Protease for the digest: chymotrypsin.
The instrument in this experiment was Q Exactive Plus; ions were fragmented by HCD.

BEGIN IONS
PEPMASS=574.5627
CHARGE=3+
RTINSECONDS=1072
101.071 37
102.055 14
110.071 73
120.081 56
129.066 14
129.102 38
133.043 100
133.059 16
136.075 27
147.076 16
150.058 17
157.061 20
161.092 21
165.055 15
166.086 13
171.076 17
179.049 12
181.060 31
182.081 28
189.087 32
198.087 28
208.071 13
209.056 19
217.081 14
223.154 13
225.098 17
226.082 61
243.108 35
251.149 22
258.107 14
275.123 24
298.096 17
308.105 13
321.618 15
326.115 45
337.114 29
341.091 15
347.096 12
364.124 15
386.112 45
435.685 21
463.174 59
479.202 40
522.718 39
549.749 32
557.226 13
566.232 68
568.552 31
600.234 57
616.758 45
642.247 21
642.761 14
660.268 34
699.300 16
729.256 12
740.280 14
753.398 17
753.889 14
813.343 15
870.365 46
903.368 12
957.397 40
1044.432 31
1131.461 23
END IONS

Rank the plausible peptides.
  QNC[Carbamidomethyl]STSSSGNVHHC[Carbamidomethyl]F [very high]

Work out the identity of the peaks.
- y1, 166.086
- y2, 326.115
- y3, 463.174
- y4, 600.234
- y5, 699.300
- y6, 813.343
- y7, 870.365
- y7^2, 435.685
- y8, 957.397
- y8^2, 479.202
- y9, 1044.432
- y9^2, 522.718
- y10, 1131.461
- y10^2, 566.232
- y11^2, 616.758
- y12^2, 660.268
- b2, 243.108
- y2-H2O, 308.105
- y10-H2O^2, 557.226
- b2-H2O, 225.098
- b2-NH3, 226.082
- b3-NH3, 386.112
- a1, 101.071
- parent-H2O^3, 568.552
- int ST-CO, 161.092
- int ST-H2O, 171.076
- int ST, 189.087
- int HH, 275.123
- int HC[Carbamidomethyl], 298.096
- immonium H, 110.071
- immonium F, 120.081
- immonium C(cam), 133.043